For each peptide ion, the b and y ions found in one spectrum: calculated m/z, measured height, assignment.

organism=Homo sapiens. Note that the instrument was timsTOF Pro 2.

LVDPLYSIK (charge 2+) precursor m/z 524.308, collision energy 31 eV
peak 260.197 21.2 "y2"
peak 328.187 19.4 "b3"
peak 347.229 21.4 "y3"
peak 425.239 17.6 "b4"
peak 510.292 18.3 "y4"
peak 623.376 21.6 "y5"
peak 701.387 17.8 "b6"
peak 720.429 100.0 "y6"
peak 788.419 10.9 "b7"
peak 835.456 72.2 "y7"
peak 934.524 15.4 "y8"

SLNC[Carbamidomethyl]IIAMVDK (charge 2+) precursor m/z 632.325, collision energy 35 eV
peak 262.140 11.8 "y2"
peak 315.166 11.3 "b3"
peak 361.208 13.2 "y3"
peak 475.197 10.2 "b4"
peak 492.249 38.8 "y4"
peak 563.286 100.0 "y5"
peak 588.281 9.2 "b5"
peak 676.370 69.0 "y6"
peak 701.365 12.5 "b6"
peak 772.402 8.6 "b7"
peak 789.454 50.1 "y7"
peak 949.485 14.3 "y8"
peak 1063.527 14.2 "y9"

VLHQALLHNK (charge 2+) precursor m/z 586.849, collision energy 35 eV
peak 261.156 12.3 "y2"
peak 350.219 100.0 "b3"
peak 398.215 26.0 "y3"
peak 478.277 72.1 "b4"
peak 511.299 53.2 "y4"
peak 549.314 42.2 "b5"
peak 624.383 49.3 "y5"
peak 662.398 61.0 "b6"
peak 695.420 39.0 "y6"
peak 775.482 38.3 "b7"
peak 823.478 68.8 "y7"
peak 912.541 26.6 "b8"
peak 960.537 5.8 "y8"
peak 1073.621 24.0 "y9"

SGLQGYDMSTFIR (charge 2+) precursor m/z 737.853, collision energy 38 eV
peak 258.145 32.0 "b3"
peak 288.203 14.3 "y2"
peak 386.203 8.0 "b4"
peak 435.271 14.7 "y3"
peak 443.225 16.5 "b5"
peak 536.319 36.8 "y4"
peak 606.288 13.6 "b6"
peak 623.351 26.4 "y5"
peak 721.315 17.3 "b7"
peak 754.392 16.5 "y6"
peak 852.356 3.9 "b8"
peak 869.419 48.0 "y7"
peak 1032.482 36.2 "y8"
peak 1040.435 21.2 "b10"
peak 1089.503 100.0 "y9"
peak 1217.562 18.2 "y10"

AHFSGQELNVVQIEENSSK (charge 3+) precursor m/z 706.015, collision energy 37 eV
peak 356.172 55.4 "b3"
peak 435.220 58.4 "y4"
peak 564.262 44.6 "y5"
peak 693.305 86.1 "y6"
peak 757.326 23.8 "b7"
peak 806.389 60.0 "y7"
peak 870.410 27.7 "b8"
peak 934.448 40.8 "y8"
peak 941.950 84.6 "b17^2"
peak 984.453 46.9 "b9"
peak 985.466 100.0 "b18^2"
peak 1033.516 61.5 "y9"
peak 1083.522 69.2 "b10"
peak 1132.584 15.4 "y10"
peak 1246.627 32.3 "y11"

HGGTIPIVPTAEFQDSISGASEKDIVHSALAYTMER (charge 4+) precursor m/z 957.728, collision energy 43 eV
peak 282.150 48.9 "b6^2"
peak 338.692 35.6 "b7^2"
peak 353.157 25.0 "b4"
peak 388.227 30.3 "b8^2"
peak 466.241 100.0 "b5"
peak 487.277 43.6 "b10^2"
peak 522.795 22.0 "b11^2"
peak 536.250 31.1 "y4"
peak 563.294 28.8 "b6"
peak 587.317 39.0 "b12^2"
peak 589.785 39.8 "y10^2"
peak 639.319 34.8 "y11^2"
peak 676.378 36.4 "b7"
peak 695.861 58.7 "y12^2"
peak 699.313 34.8 "y5"
peak 724.880 28.0 "b14^2"
peak 770.350 20.1 "y6"
peak 775.446 86.0 "b8"
peak 782.394 21.6 "b15^2"
peak 872.499 29.5 "b9"
peak 881.943 3.4 "y15^2"
peak 882.452 18.9 "b17^2"
peak 883.434 3.4 "y7"
peak 925.459 30.7 "y16^2"
peak 925.968 31.4 "b18^2"
peak 954.471 23.5 "y8"
peak 954.479 7.2 "b19^2"
peak 960.978 14.4 "y17^2"
peak 989.489 36.4 "y18^2"
peak 989.997 36.4 "b20^2"
peak 1033.005 43.2 "y19^2"
peak 1033.513 35.2 "b21^2"
peak 1041.503 23.9 "y9"
peak 1044.584 21.2 "b11"
peak 1089.547 32.6 "y20^2"
peak 1133.063 21.6 "y21^2"
peak 1173.626 20.5 "b12"
peak 1178.562 17.8 "y10"
peak 1190.576 37.1 "y22^2"
peak 1219.595 22.0 "b24^2"
peak 1254.605 30.3 "y23^2"
peak 1277.631 20.5 "y11"
peak 1320.695 17.0 "b13"
peak 1325.672 33.3 "b26^2"
peak 1328.140 26.5 "y24^2"
peak 1392.661 18.6 "y25^2"
peak 1428.179 26.9 "y26^2"
peak 1527.230 28.0 "y28^2"

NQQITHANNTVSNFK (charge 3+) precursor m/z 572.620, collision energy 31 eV
peak 294.181 45.5 "y2"
peak 371.167 62.9 "b3"
peak 408.224 29.9 "y3"
peak 495.256 35.7 "y4"
peak 566.281 50.0 "y10^2"
peak 594.325 44.7 "y5"
peak 616.805 38.4 "y11^2"
peak 673.347 54.0 "y12^2"
peak 695.372 100.0 "y6"
peak 737.376 44.7 "y13^2"
peak 793.395 20.5 "b7"
peak 801.405 48.2 "y14^2"
peak 809.415 33.9 "y7"
peak 907.438 25.9 "b8"
peak 923.458 22.8 "y8"
peak 994.495 23.7 "y9"
peak 1232.602 17.9 "y11"

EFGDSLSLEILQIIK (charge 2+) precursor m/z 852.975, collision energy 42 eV
peak 260.197 80.8 "y2"
peak 277.118 45.2 "b2"
peak 373.281 70.1 "y3"
peak 449.167 58.7 "b4"
peak 501.340 59.3 "y4"
peak 536.199 52.0 "b5"
peak 614.424 39.0 "y5"
peak 649.283 57.1 "b6"
peak 727.508 41.2 "y6"
peak 736.315 59.9 "b7"
peak 849.399 31.1 "b8"
peak 856.550 18.6 "y7"
peak 969.634 63.8 "y8"
peak 978.441 46.9 "b9"
peak 1056.666 100.0 "y9"
peak 1091.526 30.5 "b10"
peak 1169.750 35.0 "y10"
peak 1204.610 19.8 "b11"
peak 1256.782 14.1 "y11"
peak 1332.668 10.2 "b12"
peak 1428.831 33.3 "y13"
peak 1445.752 28.8 "b13"

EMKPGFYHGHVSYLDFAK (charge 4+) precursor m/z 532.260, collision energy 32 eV
peak 261.090 90.7 "b2"
peak 365.218 51.2 "y3"
peak 422.216 40.1 "y7^2"
peak 480.245 100.0 "y4"
peak 524.239 32.0 "b9^2"
peak 540.280 60.4 "y9^2"
peak 543.260 34.9 "b5"
peak 592.769 55.8 "b10^2"
peak 593.329 93.0 "y5"
peak 637.320 50.6 "y11^2"
peak 685.819 70.9 "b12^2"
peak 690.328 17.4 "b6"
peak 718.852 48.8 "y12^2"
peak 756.393 60.4 "y6"
peak 820.896 53.5 "y14^2"
peak 843.425 49.4 "y7"
peak 853.391 22.7 "b7"
peak 869.423 64.0 "y15^2"
peak 881.406 33.1 "b15^2"
peak 942.493 25.0 "y8"
peak 1047.472 26.2 "b9"
peak 1136.573 7.0 "y10"

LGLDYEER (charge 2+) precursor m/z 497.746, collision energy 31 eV
peak 284.197 9.7 "b3"
peak 304.162 12.9 "y2"
peak 399.224 16.0 "b4"
peak 433.204 13.7 "y3"
peak 596.267 55.3 "y4"
peak 711.294 62.0 "y5"
peak 824.378 30.6 "y6"
peak 881.400 100.0 "y7"

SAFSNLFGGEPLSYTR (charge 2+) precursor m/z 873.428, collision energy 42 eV
peak 276.167 22.0 "y2"
peak 306.145 34.4 "b3"
peak 393.177 22.8 "b4"
peak 439.230 15.3 "y3"
peak 507.220 17.9 "b5"
peak 526.262 30.3 "y4"
peak 620.304 39.9 "b6"
peak 639.346 16.1 "y5"
peak 736.399 53.4 "y6"
peak 767.372 16.3 "b7"
peak 824.394 33.4 "b8"
peak 865.441 23.8 "y7"
peak 881.415 42.2 "b9"
peak 922.463 25.4 "y8"
peak 979.484 100.0 "y9"
peak 1010.458 15.3 "b10"
peak 1107.510 15.0 "b11"
peak 1126.553 62.5 "y10"
peak 1220.595 22.5 "b12"
peak 1239.637 27.0 "y11"
peak 1307.627 10.1 "b13"
peak 1353.680 14.8 "y12"
peak 1440.712 10.6 "y13"
peak 1571.738 4.9 "b15"

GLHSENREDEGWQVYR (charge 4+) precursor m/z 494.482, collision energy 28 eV
peak 338.182 56.9 "y2"
peak 437.251 61.5 "y3"
peak 519.734 100.0 "b9^2"
peak 565.309 50.4 "y4"
peak 584.255 22.9 "b10^2"
peak 612.766 85.3 "b11^2"
peak 1410.603 74.3 "b12"